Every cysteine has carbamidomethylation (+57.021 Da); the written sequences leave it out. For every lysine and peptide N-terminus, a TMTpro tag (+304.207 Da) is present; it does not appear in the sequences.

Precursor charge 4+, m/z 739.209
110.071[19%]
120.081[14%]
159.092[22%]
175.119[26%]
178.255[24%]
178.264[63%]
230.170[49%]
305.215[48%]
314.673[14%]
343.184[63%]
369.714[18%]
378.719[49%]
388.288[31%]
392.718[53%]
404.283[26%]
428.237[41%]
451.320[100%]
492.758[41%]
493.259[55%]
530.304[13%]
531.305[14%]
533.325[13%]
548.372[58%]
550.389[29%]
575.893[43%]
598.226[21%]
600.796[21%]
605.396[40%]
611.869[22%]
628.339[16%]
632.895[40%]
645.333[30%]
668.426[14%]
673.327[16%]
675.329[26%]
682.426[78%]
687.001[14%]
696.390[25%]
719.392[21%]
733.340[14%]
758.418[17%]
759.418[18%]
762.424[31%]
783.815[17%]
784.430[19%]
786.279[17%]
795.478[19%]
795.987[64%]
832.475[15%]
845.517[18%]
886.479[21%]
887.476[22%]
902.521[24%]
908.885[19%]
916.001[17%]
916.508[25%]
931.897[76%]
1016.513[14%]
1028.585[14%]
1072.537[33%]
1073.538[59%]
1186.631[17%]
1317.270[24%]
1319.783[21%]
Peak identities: 451.320 y_1 +K; 548.372 y_2 +P; 605.396 y_3 +G; 575.893 y_5^2+ +IK; 795.987 y_9^2+; 845.517 y_10^2+ +V; 404.283 b_1 +V; 533.325 b_2 +E; 719.392 b_4 +GE; 832.475 b_5 +I; 632.895 b_6^2+ +K; 682.426 b_7^2+ +V; 795.478 b_9^2+ +PE; 902.521 b_11^2+ +VD; 783.815 b_13^3+ +IK; 305.215 tag ion
Proposed peptide: VEGEIKVPEVDIKGPK
Est. probability: 0.99
Close rivals: none
PTMs: only the fixed ones
Elemental formula: C110[13C]28H233N23[15N]8O37
Theoretical neutral mass: 2952.8006 Da
Explained intensity: 32%
From protein: AHNAK nucleoprotein (Ahnak, E9Q616)
Species: Mus musculus
Order not shown by the fragments: G3-E4, P8-E9, V10-D11, I12-K13

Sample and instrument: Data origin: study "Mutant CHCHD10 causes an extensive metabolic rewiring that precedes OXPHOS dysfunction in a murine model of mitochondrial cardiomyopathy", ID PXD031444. Material from Mus musculus was analysed. Sample conditions: material: heart. Proteins were subjected to digestion with trypsin. MS instrument: Orbitrap Fusion Lumos | fragmentation: HCD.